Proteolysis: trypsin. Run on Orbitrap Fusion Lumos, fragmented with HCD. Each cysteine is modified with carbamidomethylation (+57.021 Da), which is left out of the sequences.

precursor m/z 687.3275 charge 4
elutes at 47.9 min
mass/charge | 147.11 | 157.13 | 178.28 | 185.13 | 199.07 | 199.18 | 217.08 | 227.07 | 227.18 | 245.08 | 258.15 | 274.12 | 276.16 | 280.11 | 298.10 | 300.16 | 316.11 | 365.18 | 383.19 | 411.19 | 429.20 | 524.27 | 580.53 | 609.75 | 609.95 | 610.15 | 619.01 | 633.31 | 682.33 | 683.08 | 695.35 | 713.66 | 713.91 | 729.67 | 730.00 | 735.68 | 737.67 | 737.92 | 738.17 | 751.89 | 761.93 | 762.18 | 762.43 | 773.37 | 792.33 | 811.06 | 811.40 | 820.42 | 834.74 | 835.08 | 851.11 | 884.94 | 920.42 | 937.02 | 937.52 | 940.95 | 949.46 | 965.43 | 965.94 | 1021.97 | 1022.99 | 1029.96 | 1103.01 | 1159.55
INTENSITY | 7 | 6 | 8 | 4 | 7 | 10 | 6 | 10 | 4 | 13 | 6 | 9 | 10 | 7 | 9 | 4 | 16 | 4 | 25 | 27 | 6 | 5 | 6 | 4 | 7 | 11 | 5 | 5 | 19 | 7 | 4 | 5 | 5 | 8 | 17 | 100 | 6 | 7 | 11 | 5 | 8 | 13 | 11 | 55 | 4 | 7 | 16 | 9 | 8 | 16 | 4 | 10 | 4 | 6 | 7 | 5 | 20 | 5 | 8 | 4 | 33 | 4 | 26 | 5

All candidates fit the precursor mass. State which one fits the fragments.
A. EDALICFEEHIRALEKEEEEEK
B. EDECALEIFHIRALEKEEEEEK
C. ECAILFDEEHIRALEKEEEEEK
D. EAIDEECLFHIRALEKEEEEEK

Chosen: A (EDALICFEEHIRALEKEEEEEK).

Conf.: 99%
Fragment matches: 147.11 (y1 +K) | 276.16 (y2 +E) | 792.33 (y6) | 920.42 (y7 +K) | 695.35 (y11(2+)) | 751.89 (y12(2+) +I) | 820.42 (y13(2+) +H) | 884.94 (y14(2+) +E) | 949.46 (y15(2+) +E) | 633.31 (y15(3+)) | 1022.99 (y16(2+) +F) | 682.33 (y16(3+)) | 1103.01 (y17(2+) +C) | 735.68 (y17(3+)) | 1159.55 (y18(2+) +I) | 773.37 (y18(3+)) | 811.06 (y19(3+) +L) | 834.74 (y20(3+) +A) | 245.08 (b2 +ED) | 316.11 (b3 +A) | 429.20 (b4 +L) | 258.15 (y2-H2O) | 940.95 (y15-NH3(2+)) | 227.07 (b2-H2O) | 298.10 (b3-H2O) | 411.19 (b4-H2O) | 524.27 (b5-H2O) | 217.08 (a2) | 683.08 (p-NH3(4+)) | 157.13 (internal-AL-CO) | 185.13 (internal-AL) | 199.18 (internal-LI-CO) | 227.18 (internal-LI) | 274.12 (internal-IC) | 300.16 (internal-DAL) | 811.40 (y19(3+)+i) | 835.08 (y20(3+)+i)